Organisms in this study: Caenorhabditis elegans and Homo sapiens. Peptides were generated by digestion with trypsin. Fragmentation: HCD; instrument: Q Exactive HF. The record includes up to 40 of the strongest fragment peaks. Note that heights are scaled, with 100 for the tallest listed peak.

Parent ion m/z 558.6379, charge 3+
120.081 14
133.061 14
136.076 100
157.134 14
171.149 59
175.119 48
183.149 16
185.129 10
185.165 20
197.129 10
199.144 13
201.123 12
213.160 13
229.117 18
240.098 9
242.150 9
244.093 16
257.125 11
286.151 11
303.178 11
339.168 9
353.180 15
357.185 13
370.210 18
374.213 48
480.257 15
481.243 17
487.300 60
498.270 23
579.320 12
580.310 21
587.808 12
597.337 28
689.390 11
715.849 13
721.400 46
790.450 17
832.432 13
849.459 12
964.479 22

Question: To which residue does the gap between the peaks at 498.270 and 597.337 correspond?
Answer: gap=99.067; residue=valine (V); residue mass=99.068

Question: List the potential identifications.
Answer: QLQQVLDQYALAQR
Est. probability: 99%

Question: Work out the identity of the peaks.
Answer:
175.119	y1 +R
303.178	y2 +Q
374.213	y3 +A
487.300	y4 +L
721.400	y6 +YA
849.459	y7 +Q
964.479	y8 +D
242.150	b2 +QL
370.210	b3 +Q
498.270	b4 +Q
597.337	b5 +V
286.151	y2-17
357.185	y3-17
832.432	y7-17
353.180	b3-17
480.257	b4-18
481.243	b4-17
579.320	b5-18
580.310	b5-17
157.134	int. AL-28
185.129	int. AL
185.165	int. VL-28
201.123	int. LD-28
213.160	int. VL
229.117	int. LD
244.093	int. DQ
257.125	int. QQ
136.076	Y immonium

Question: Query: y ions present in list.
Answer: y1, y2, y3, y4, y6, y7 and y8.

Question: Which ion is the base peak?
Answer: m/z 136.076: Y immonium, the immonium ion of tyrosine.

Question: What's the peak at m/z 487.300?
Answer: Peak m/z 487.300 -> y4: the last 4 residues (LAQR), charge 1+.